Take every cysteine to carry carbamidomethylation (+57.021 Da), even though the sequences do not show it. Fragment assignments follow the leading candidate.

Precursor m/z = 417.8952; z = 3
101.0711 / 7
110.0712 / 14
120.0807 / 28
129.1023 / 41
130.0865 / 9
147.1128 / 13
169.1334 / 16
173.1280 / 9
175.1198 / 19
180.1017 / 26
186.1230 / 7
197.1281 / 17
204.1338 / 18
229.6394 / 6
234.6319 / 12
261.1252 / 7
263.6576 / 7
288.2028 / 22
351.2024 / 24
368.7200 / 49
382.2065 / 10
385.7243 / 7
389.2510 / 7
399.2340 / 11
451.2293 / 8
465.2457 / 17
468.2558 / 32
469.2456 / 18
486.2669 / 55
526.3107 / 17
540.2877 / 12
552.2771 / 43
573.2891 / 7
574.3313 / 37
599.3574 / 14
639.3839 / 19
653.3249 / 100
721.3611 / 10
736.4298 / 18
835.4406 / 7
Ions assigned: 147.11 (y1), 204.13 (y2), 351.20 (y3), 465.25 (y4), 552.28 (y5), 653.32 (y6), 399.23 (b4), 486.27 (b5), 129.10 (y1-H2O), 130.09 (y1-NH3), 186.12 (y2-H2O), 382.21 (b4-NH3), 468.26 (b5-H2O), 234.63 (b5-H2O++), 101.07 (immonium Q), 120.08 (immonium F)
Proposed peptides: {"KAAQSLTSNFGK": "99%"}
Elemental formula: C54H90N16O18 | Monoisotopic mass: 1250.6619 Da | Matched intensity: 53% | Measured neutral mass: 1250.664 Da | Order not shown by the fragments: K1-Q4

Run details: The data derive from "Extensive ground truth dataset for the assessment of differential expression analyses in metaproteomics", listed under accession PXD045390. The proteins underwent trypsin digestion. The spectra come from Orbitrap Exploris 480, and fragmentation was by HCD.